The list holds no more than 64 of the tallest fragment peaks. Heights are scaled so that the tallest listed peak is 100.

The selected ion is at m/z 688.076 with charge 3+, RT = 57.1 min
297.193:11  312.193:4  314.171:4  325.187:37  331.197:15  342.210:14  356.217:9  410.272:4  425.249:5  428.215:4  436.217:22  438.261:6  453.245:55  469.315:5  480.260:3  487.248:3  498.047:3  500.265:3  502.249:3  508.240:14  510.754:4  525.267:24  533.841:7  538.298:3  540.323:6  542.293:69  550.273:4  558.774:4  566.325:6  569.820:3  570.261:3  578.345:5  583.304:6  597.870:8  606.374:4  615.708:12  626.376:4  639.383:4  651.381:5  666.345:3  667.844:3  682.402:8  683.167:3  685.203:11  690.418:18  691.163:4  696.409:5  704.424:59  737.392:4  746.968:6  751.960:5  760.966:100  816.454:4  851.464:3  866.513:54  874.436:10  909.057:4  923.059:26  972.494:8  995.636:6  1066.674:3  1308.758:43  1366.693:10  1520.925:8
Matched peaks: 331.197 = y3 +IQA, 542.293 = y5 +PN, 469.315 = b4, 995.636 = b9, 1066.674 = b10 +A, 533.841 = b10++, 597.870 = b11++ +Q, 626.376 = b12++ +G, 704.424 = b14++ +GV, 1520.925 = b15 +L, 760.966 = b15++, 866.513 = b17++ +PN, 923.059 = b18++ +I, 314.171 = y3-NH3, 428.215 = y4-NH3, 525.267 = y5-NH3, 851.464 = y9-NH3, 751.960 = b15-H2O++, 682.402 = precursor-NH3+++, 325.187 = internal-LPN, 453.245 = internal-PNIQ
ID: NKLLGRVTIAQGGVLPNIQA
Estimated confidence: almost certain, 99%
Modified residues: none
Elemental formula: C91H160N28O26
Intensity explained: 62%
Bond coverage: 9 of 19
Order not shown by the fragments: N1-L4, G5-I9, G13-V14, P16-N17, Q19-A20

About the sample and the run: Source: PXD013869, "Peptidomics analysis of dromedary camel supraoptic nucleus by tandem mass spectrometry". Species sampled: Camelus dromedarius. The sample: run type: fraction series; material: supraoptic nucleus; setting: winter; extract: aqueous 2,5-dihydroxybenzoic acid extract, C18 HPLC fraction. Which protease was used? None; the peptides were measured undigested. The peptides were measured on impact HD.